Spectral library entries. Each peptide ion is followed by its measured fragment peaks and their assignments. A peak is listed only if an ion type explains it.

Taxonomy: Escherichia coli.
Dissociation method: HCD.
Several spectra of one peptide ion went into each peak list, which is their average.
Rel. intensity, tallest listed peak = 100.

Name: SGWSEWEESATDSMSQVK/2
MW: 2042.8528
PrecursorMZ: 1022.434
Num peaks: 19
147.113 36 y_1
159.092 100 W immonium
331.140 38 b_3
418.169 20 b_4
461.272 28 y_4
529.201 30 b_5-H2O
679.346 31 y_6
733.288 16 b_6
749.344 27 y_13^2
794.364 19 y_7
862.334 20 b_7
895.415 41 y_8
966.450 35 y_9
1053.505 71 y_10
1164.527 19 y_11-H2O
1182.522 48 y_11
1311.564 74 y_12
1497.638 56 y_13
1498.661 29 y_13 iso1
Confidence in the match: 0.99

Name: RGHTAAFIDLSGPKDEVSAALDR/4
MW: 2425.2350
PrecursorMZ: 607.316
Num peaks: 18
175.120 99 y_1
262.144 33 b_5^2
297.661 56 b_6^2
371.195 45 b_7^2
474.271 44 y_4
485.253 52 b_9^2
594.317 54 b_6
632.338 83 y_6
672.844 50 y_13^2
729.388 31 y_14^2
729.888 33 y_14^2 iso1
741.385 66 b_7
786.904 100 y_15^2
848.430 32 b_16^2
848.938 46 b_16^2 iso1
952.496 32 y_18^2
969.491 35 b_9
970.508 32 b_9 iso1
Confidence in the match: 0.99

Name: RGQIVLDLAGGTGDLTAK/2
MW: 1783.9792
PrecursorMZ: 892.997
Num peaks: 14
129.103 100 y_1-H2O
130.086 56 y_1-NH3
147.113 78 y_1
218.150 71 y_2
319.198 54 y_3
432.283 55 y_4
554.345 31 b_5
667.425 29 b_6
782.453 84 b_7
884.490 38 parent-NH3^2
895.540 23 b_8
966.572 51 b_9
1353.713 53 b_14
1354.724 55 b_14 iso1
Confidence in the match: 0.99

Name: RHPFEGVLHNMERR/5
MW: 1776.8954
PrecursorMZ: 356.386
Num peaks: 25
147.588 33 b_2^2
157.110 11 y_1-H2O
166.115 13 y_2^2
175.120 37 y_1
217.136 40 int. PF-CO
235.121 10 int. HP
245.130 14 int. PF
266.174 28 a_2
277.144 16 b_2-NH3
281.475 33 y_6^3
294.169 74 b_2
331.224 12 y_2
344.667 12 y_5-NH3^2
353.179 55 y_5^2
362.683 33 b_6^2
413.196 19 y_6-NH3^2
421.709 100 y_6^2
431.196 18 int. PFEG
478.252 48 y_7^2
556.297 71 y_9^2
611.816 10 y_10-H2O^2
620.819 41 y_10^2
694.352 15 y_11^2
724.357 37 b_6
823.425 11 b_7
Confidence in the match: 0.99

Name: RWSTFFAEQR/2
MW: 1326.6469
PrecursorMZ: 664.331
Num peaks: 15
101.071 38 Q immonium
112.088 15 R-NH3 immonium
120.081 19 F immonium
157.108 31 y_1-H2O
175.119 65 y_1
286.151 16 y_2-NH3
303.177 100 y_2
440.215 17 b_7-NH3^2
655.330 13 parent-H2O^2
655.819 88 parent-NH3^2
825.405 13 b_6
896.441 15 b_7
997.499 17 a_8
1025.484 54 b_8
1171.553 26 y_9
Confidence in the match: 0.99